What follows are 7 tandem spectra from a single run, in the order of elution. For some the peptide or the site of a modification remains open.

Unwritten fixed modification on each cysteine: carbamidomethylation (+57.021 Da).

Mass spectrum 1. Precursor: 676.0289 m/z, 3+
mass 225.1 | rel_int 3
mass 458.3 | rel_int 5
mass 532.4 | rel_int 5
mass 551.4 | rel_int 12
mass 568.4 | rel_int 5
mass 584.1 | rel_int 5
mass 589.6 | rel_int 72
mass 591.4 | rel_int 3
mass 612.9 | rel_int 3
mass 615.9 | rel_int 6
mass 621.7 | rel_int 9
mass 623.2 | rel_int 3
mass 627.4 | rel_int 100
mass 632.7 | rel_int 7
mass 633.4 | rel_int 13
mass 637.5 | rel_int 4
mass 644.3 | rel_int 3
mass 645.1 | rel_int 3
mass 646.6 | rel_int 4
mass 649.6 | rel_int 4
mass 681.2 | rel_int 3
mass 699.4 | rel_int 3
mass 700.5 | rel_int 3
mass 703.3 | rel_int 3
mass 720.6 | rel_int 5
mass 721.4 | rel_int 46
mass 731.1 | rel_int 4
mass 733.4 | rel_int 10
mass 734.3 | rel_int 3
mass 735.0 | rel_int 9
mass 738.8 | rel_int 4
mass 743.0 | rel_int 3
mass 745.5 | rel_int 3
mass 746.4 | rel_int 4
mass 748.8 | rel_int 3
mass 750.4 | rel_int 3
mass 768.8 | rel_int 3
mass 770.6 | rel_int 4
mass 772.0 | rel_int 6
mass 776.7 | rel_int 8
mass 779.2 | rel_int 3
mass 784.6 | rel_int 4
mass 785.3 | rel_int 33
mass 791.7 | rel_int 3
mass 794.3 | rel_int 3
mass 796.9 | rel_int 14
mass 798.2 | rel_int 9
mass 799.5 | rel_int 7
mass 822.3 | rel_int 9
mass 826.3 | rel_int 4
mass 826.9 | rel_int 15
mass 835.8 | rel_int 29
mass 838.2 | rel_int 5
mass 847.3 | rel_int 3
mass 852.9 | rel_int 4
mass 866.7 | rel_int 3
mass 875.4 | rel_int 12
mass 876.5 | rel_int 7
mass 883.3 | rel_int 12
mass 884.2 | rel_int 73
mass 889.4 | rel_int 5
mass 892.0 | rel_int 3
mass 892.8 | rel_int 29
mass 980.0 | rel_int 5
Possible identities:
#1 (ac)-SLNTQIPEVLWAQRSNK (0.99)
Peak annotations:
y6: 703.3
y7: 889.4
y9 2+: 551.4
y10 2+: 615.9
y12 2+: 721.4
y13 2+: 785.3
y14 2+: 835.8
y15 2+: 892.8
y16 3+: 633.4
b4: 458.3
b6: 699.4
y14-NH3 2+ or y14-H2O 2+: 826.9
b15 2+ or y15-H2O 2+: 883.3

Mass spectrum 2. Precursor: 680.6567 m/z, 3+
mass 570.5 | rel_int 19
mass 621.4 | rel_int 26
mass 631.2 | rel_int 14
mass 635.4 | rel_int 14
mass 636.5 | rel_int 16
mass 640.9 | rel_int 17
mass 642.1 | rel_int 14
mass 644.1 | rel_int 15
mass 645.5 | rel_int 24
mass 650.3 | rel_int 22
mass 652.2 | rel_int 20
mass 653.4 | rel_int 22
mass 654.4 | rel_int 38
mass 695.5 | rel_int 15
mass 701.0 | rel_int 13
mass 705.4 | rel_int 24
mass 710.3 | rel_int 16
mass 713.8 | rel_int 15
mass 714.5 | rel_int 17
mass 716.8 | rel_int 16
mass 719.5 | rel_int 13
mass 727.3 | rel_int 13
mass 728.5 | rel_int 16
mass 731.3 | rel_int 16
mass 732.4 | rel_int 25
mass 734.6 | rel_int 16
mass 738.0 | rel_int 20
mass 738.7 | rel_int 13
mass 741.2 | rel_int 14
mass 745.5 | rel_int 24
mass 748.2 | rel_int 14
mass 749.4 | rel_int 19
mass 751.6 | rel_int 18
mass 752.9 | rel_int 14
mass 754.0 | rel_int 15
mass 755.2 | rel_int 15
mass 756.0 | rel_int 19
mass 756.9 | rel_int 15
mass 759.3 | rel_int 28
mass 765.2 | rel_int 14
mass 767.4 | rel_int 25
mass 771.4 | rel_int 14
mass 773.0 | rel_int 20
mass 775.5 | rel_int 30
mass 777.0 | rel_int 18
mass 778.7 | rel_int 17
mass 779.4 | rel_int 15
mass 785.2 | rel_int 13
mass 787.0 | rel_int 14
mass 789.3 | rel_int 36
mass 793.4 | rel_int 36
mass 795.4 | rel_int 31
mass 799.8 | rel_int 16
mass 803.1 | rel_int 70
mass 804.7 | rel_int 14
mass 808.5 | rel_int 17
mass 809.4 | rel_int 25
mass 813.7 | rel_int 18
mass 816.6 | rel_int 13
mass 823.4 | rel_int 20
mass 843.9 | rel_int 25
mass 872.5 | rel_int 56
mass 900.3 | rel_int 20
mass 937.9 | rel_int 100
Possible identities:
#1 DTSVFHWTVSGSDPVKMF (0.90)
Peak annotations:
y5: 621.4
y7: 823.4
b15 2+: 808.5
b16 2+: 872.5
b17 2+: 937.9

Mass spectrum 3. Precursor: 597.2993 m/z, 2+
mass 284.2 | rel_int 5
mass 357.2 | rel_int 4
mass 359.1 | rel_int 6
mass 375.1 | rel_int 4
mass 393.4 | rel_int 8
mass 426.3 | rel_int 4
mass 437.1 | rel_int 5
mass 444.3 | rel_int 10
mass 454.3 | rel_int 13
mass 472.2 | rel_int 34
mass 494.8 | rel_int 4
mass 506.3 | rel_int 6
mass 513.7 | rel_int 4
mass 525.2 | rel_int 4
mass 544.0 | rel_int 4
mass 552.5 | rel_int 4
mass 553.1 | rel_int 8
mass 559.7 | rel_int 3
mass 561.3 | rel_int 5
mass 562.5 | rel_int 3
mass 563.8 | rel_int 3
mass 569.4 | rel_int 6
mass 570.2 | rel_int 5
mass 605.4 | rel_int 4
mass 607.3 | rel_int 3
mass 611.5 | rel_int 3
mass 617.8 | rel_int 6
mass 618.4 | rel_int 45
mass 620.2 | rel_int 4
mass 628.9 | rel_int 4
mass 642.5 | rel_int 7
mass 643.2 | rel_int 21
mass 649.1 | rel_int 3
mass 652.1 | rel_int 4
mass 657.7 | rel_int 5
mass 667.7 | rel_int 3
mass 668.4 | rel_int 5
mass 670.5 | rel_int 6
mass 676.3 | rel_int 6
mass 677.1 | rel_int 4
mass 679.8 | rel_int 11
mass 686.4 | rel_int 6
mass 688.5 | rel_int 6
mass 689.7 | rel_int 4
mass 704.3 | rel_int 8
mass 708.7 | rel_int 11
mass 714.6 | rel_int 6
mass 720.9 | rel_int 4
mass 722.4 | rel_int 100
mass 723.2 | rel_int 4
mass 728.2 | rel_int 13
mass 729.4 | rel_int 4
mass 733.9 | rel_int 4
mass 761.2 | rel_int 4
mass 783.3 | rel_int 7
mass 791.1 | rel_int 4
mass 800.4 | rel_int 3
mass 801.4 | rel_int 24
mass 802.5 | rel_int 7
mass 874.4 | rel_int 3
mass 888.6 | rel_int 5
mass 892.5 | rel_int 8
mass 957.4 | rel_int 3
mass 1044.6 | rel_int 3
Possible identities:
#1 DSVGIDTLSSSL (0.99)
Peak annotations:
y5: 506.3
y6: 607.3
y7: 722.4
y9: 892.5
b4: 359.1
b5: 472.2
b8: 801.4
y4-H2O: 375.1
y7-H2O: 704.3
y9-H2O: 874.4
b3-H2O: 284.2
b5-H2O: 454.3
b8-H2O: 783.3
b10-H2O: 957.4
b11-H2O: 1044.6
a5: 444.3
y7 iso1: 723.2
b8 iso1: 802.5

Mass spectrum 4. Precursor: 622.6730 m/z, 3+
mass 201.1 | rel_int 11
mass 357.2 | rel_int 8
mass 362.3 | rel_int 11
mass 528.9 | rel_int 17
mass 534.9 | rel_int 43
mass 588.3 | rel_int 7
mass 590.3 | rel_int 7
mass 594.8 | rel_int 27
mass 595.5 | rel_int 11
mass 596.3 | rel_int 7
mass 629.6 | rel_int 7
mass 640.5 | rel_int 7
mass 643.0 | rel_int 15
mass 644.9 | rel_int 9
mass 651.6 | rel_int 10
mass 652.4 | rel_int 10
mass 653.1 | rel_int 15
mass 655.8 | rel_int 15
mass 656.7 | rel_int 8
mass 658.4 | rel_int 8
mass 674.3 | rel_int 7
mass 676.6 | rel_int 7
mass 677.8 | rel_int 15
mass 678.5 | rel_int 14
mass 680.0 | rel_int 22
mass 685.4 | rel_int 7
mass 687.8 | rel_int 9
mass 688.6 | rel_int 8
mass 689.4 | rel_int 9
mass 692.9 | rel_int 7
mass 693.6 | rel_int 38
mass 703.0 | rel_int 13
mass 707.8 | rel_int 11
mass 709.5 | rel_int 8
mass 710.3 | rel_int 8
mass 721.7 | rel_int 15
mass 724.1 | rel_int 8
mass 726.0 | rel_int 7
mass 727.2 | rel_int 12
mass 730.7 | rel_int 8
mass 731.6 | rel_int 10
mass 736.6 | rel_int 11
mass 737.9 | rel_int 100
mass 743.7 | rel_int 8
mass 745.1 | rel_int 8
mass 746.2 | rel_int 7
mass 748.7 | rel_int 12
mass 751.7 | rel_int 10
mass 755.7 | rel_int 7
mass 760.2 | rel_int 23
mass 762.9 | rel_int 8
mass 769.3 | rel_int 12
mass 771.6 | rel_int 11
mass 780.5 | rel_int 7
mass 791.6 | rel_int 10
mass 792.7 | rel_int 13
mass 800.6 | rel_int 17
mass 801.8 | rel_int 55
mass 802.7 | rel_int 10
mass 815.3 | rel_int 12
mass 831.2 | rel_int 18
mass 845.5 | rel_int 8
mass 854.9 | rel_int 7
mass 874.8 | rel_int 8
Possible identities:
#1 DLQGLQFSALKVPVYST (0.80)
Peak annotations:
y13 2+: 727.2
y14 2+: 755.7
b3: 357.2
a2: 201.1

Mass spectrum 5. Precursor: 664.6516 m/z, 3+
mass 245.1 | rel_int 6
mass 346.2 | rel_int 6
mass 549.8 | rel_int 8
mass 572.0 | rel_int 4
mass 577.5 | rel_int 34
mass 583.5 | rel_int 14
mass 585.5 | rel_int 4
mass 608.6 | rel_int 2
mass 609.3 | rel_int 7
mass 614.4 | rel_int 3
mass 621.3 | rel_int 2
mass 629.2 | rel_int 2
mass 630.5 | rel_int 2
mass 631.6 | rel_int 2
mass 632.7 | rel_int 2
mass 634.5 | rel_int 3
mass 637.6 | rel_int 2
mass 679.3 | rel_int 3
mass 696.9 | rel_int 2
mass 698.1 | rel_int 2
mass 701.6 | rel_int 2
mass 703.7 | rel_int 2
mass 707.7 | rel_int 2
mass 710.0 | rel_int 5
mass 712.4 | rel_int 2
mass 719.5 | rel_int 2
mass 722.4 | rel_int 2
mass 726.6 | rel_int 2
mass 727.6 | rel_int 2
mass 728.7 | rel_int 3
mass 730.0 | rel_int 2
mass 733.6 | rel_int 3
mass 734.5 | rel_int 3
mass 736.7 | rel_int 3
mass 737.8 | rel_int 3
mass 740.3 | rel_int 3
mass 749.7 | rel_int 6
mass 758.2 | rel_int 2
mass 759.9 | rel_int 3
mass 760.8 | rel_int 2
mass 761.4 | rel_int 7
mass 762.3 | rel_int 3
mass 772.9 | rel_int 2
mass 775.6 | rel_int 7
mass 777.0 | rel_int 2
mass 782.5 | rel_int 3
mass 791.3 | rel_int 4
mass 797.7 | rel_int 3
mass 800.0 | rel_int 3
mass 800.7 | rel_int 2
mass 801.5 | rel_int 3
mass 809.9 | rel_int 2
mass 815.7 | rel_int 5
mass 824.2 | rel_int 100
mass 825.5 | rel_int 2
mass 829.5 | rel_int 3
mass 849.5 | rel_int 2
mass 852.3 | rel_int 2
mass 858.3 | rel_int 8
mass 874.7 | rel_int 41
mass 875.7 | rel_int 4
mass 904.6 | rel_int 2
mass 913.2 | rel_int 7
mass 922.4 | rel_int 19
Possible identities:
#1 DETPMDELEKAVRSIQM (0.99)
Peak annotations:
y5: 634.5
y12 2+: 710.0
y14 2+: 824.2
y14 3+: 549.8
y15 2+: 874.7
y15 3+: 583.5
b2: 245.1
b3: 346.2
b15 2+: 858.3
b16 2+: 922.4
y15-H2O 3+: 577.5

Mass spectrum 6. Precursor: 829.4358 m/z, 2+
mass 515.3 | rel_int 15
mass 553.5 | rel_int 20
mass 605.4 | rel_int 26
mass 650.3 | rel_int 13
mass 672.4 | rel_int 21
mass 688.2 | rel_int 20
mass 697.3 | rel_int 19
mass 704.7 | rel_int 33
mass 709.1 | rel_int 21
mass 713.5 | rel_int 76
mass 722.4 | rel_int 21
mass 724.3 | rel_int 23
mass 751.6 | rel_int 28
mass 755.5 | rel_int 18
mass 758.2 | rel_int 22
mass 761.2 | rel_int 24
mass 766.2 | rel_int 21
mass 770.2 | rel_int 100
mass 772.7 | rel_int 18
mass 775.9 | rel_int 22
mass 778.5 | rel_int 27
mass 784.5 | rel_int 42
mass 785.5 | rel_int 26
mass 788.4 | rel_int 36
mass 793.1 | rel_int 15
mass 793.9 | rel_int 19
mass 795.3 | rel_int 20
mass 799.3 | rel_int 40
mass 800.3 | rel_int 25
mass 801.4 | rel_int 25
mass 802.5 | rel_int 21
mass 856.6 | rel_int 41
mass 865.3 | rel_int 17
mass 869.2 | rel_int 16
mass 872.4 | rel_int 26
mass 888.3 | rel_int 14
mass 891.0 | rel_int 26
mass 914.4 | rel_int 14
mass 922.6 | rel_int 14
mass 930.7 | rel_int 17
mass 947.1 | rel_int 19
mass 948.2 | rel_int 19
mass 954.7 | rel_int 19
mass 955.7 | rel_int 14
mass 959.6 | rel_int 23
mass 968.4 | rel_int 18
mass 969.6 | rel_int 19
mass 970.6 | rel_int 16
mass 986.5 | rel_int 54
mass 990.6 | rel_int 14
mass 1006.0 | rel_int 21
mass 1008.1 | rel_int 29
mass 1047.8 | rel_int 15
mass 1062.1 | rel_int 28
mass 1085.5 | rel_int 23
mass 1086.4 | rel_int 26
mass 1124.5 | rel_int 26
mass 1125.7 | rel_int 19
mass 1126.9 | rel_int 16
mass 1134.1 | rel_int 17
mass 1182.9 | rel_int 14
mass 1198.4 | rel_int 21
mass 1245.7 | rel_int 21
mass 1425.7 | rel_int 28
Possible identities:
#1 DTPVGDNSSIVLNLIT (0.99)
Peak annotations:
y6: 672.4
y7: 785.5
y8: 872.4
y9: 959.6
y12: 1245.7
b10: 986.5
b11: 1085.5
b14: 1425.7
b10-H2O: 968.4

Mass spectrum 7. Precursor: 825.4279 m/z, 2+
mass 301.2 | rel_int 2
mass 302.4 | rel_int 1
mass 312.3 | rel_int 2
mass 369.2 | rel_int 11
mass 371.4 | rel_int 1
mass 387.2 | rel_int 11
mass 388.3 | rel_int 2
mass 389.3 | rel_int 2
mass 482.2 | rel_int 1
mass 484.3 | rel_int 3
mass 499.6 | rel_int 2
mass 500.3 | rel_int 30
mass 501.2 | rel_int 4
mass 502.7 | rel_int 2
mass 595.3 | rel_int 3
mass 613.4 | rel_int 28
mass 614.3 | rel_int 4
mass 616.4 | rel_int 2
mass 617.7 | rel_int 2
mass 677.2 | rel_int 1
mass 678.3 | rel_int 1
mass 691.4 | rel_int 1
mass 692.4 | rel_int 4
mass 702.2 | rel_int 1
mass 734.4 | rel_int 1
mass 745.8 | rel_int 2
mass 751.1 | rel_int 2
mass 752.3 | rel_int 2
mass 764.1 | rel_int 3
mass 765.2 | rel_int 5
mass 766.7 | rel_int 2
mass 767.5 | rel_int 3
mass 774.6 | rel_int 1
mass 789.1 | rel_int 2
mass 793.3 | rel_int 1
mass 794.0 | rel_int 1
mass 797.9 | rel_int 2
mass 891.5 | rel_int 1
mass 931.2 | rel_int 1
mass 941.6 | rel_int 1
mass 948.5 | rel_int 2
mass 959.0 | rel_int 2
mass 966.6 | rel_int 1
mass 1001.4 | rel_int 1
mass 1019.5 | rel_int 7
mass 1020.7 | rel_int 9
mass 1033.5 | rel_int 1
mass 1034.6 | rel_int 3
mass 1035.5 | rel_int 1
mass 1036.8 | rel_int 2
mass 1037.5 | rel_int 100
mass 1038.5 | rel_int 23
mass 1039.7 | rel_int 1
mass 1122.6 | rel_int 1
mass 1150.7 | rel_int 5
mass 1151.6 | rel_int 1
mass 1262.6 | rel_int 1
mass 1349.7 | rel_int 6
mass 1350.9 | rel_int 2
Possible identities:
#1 (ac)-SLSGLLPPNLGGNSPNA (0.90)
Peak annotations:
y3: 301.2
y11: 1037.5
y12: 1150.7
b4: 387.2
b5: 500.3
b6: 613.4
b10: 1034.6
b14: 1349.7
y5-H2O: 484.3
y11-H2O: 1019.5
b4-H2O: 369.2
b6-H2O: 595.3
b7-H2O: 692.4
b5 iso1: 501.2
b6 iso1: 614.3
b10 iso1: 1035.5
y11 iso1: 1038.5
y12 iso1: 1151.6

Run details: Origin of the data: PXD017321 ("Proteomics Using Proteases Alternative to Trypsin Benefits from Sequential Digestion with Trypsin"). The sample was taken from Schizosaccharomyces pombe OY26. Conditions of this sample: strain: oy26; material: whole cell lysate; extract: in-gel digest with AspN. The peptides result from digestion with Asp-N. The spectra come from LTQ Orbitrap Elite, and fragmentation was by CID. Expect fragment mass errors of up to 0.5 m/z.